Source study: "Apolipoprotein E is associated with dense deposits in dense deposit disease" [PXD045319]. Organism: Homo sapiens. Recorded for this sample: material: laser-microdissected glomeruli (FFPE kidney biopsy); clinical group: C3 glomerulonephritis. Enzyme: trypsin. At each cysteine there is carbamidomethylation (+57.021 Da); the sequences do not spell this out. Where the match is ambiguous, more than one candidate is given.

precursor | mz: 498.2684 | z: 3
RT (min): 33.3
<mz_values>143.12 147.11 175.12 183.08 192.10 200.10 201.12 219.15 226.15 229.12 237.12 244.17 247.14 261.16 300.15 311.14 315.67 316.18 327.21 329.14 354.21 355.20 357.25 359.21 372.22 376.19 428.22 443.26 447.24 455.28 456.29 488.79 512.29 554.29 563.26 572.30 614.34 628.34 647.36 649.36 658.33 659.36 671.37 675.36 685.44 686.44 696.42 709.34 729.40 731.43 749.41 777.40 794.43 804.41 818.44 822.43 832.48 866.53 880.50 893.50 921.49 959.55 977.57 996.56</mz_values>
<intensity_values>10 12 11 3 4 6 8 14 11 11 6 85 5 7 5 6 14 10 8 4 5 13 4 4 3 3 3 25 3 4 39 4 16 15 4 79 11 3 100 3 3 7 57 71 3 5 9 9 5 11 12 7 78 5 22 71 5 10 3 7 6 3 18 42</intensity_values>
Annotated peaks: y1 +K (147.11), y2 +P (244.17), y3 +Q (372.22), y4 +A (443.26), y5 +E (572.30), y6 +V (671.37), y7 +F (818.44), b3 +GLR (327.21), b4 +Q (455.28), b5 +G (512.29), b6 +Y (675.36), b7 +F (822.43), b8 +V (921.49), y2-18 (226.15), y3-18 (354.21), y3-17 (355.20), y5-18 (554.29), b6-17 (658.33), b7-18 (804.41), a2 (143.12), a6 (647.36), a7 (794.43), a8 (893.50), internal AQ (200.10), internal VE-28 (201.12), internal FV-28 (219.15), internal VE (229.12), internal FV (247.14), internal VEA (300.15), internal FVE (376.19), internal VEAQ (428.22)
ID: GLRQGYFVEAQPK
Est. probability: 99%
Modifications: none
Error: -0.0 ppm
Intensity explained: 73%
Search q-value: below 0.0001
Source protein: Serum amyloid P-component (APCS, P02743)
Position in protein: 137-149
Residues whose order the peaks leave open: G1-R3